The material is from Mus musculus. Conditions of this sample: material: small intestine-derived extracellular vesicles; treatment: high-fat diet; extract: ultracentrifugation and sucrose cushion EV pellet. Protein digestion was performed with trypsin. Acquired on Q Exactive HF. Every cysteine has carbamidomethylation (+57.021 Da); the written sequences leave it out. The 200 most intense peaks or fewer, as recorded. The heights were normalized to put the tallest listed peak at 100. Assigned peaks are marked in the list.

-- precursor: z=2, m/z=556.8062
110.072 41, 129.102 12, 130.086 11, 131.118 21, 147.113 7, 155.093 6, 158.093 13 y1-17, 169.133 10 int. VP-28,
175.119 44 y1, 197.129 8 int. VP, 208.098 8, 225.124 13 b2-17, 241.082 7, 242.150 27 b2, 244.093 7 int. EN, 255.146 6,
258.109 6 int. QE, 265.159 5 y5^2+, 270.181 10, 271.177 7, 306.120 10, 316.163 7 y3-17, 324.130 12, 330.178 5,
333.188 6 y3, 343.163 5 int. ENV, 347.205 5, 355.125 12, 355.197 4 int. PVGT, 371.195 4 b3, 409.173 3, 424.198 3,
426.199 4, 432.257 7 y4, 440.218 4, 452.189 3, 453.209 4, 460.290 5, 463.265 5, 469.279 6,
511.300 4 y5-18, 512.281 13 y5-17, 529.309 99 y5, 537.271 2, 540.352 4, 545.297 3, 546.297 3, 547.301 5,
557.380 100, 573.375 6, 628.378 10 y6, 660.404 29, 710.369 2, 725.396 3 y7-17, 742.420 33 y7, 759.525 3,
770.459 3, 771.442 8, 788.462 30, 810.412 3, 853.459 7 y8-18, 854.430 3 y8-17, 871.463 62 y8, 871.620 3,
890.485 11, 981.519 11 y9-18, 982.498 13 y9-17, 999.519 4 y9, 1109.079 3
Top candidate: IQENVPVGTR (99%)
Elemental formula: C47H81N15O16 | Error: -0.7 ppm | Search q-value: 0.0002 | Order taken from the database: G8-T9